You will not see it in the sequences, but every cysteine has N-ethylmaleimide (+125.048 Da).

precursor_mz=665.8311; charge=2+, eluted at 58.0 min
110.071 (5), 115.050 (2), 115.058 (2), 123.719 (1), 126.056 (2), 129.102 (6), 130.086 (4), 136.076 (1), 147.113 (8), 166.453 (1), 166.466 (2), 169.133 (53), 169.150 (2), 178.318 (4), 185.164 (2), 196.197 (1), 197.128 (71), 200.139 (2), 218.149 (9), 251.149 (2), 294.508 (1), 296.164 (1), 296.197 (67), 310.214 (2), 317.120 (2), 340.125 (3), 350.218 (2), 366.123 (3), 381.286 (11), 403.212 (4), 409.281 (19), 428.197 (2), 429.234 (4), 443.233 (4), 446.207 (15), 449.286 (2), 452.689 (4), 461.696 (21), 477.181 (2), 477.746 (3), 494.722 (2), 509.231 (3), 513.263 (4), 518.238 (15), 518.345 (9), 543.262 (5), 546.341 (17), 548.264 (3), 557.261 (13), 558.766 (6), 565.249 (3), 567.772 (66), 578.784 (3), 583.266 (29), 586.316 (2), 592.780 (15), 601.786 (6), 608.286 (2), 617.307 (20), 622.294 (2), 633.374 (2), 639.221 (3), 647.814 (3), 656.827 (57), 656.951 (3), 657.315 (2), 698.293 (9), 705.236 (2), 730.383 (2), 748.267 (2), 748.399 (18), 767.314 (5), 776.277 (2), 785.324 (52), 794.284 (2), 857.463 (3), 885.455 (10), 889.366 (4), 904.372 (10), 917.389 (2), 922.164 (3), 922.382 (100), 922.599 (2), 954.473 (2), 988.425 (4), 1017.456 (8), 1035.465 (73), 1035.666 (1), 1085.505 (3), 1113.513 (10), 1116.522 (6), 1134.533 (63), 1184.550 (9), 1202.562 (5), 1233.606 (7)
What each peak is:
110.07: imm. H
129.10: y1-18
130.09: y1-17
147.11: y1
169.13: a2
197.13: b2
200.14: y2-18
218.15: y2
251.15: internal-LH
296.20: b3
340.13: internal-HSD
350.22: internal-VLH
366.12: internal-HC
381.29: a4
409.28: b4
428.20: y3-18
443.23: b8(2+)
446.21: y3
449.29: internal-VVLH
452.69: y7-18(2+)
461.70: y7(2+)
477.18: internal-HSDH
509.23: y8-18(2+)
518.24: y8(2+)
518.35: a5
546.34: b5
557.26: b9(2+)
558.77: y9-18(2+)
567.77: y9(2+)
583.27: y4
592.78: b10(2+)
617.31: y10(2+)
633.37: b6
656.83: precursor-18(2+)
657.32: precursor-17(2+)
698.29: y5
730.38: b7-18
748.40: b7
767.31: y6-18
785.32: y6
857.46: a8
885.46: b8
904.37: y7-18
922.38: y7
1017.46: y8-18
1035.47: y8
1113.51: b9
1116.52: y9-18
1134.53: y9
1184.55: b10
1233.61: y10
Leading candidate: PVVLHSDHCAK
Posterior probability: 99%
Modifications: only the fixed ones
Precursor mass error: -1.7 ppm
Explained intensity: 89%
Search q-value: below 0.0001
Termini: one end was not made by the enzyme
Order not shown by the fragments: none

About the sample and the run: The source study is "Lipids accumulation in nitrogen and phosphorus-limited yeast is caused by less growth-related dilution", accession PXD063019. The study's record names Yarrowia lipolytica and Rhodotorula toruloides. Sample conditions: strain: IFO0880; material: cells; method: label-free data-dependent acquisition, Orbitrap Fusion Lumos. The protein sample was treated with trypsin for digestion. MS/MS fragmentation: HCD.